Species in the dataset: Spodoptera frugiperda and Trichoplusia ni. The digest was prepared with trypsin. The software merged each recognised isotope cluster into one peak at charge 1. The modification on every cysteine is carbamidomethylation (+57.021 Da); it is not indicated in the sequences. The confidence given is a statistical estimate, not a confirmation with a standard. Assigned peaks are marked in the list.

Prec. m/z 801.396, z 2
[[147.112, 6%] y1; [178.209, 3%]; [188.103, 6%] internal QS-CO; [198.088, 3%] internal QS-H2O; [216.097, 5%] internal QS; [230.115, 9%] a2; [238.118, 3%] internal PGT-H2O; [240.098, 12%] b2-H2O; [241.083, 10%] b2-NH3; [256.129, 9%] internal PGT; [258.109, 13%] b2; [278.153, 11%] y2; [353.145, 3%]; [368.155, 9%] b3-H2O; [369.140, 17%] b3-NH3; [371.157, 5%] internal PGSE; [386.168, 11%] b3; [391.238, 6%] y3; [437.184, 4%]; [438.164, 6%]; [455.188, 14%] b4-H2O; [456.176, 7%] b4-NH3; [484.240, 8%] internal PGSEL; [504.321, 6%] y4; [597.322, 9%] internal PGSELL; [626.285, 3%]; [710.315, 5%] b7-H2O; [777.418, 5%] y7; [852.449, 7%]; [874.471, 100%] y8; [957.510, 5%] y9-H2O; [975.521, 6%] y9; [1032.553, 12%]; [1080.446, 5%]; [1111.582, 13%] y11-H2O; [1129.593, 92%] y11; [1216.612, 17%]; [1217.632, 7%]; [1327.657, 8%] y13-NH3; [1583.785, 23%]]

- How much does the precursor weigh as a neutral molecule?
  Mass (neutral) 1600.777 Da, computed as (m/z − 1.00728) × 2.

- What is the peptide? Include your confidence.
  1. QEQSPGTPGSELLMK (0.99)

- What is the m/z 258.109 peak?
  The peak at m/z 258.109 belongs to b2, i.e. the first 2 residues (QE), charge 1+.

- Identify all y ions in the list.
  y1, y2, y3, y4, y7, y8, y9 and y11.

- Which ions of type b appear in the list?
  b2 and b3.